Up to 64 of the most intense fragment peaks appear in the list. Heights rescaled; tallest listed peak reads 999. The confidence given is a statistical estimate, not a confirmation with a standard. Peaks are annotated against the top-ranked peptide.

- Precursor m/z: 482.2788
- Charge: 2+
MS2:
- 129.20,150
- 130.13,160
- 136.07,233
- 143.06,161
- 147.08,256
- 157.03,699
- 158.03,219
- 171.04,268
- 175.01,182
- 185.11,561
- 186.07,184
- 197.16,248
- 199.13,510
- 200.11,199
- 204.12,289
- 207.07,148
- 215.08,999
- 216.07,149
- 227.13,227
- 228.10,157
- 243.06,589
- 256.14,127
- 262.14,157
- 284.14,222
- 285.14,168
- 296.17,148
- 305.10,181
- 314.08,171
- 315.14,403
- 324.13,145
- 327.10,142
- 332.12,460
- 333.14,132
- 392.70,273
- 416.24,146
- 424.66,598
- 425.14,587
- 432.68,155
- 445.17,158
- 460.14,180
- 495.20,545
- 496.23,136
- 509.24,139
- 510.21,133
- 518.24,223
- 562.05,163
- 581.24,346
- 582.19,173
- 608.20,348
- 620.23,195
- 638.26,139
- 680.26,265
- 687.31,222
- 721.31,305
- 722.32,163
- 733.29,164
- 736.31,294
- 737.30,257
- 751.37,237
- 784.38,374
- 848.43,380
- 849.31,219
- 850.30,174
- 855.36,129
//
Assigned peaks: 147.08 y1 +K; 204.12 y2 +G; 332.12 y3 +Q; 495.20 y4 +Y; 608.20 y5 +I; 721.31 y6 +I; 243.06 b2 +LE; 314.08 y3-H2O; 315.14 y3-NH3; 215.08 a2; 136.07 immonium Y; 496.23 y4 13C; 722.32 y6 13C
Ranking:
#1 LEIIYQGK, 99%
Modifications: none
Mass error: -0.7 ppm
Matched intensity: 29%
Bond coverage: 6 of 7
Protein match: Methyltransferase type 11 (Tery_3753, Q10Y69)
Protein positions: 2213-2220
Protein's organism: Trichodesmium erythraeum
Neutral mass: 962.543 Da
Stretches of unproven order: L1-E2

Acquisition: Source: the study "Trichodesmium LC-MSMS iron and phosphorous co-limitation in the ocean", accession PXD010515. The sample analysed here came from Trichodesmium erythraeum IMS101. Conditions of this sample: strain: IMS101. The protein sample was treated with trypsin for digestion. Instrument for these spectra: Orbitrap Fusion. MS2 resolution: low (0.5 m/z tolerance).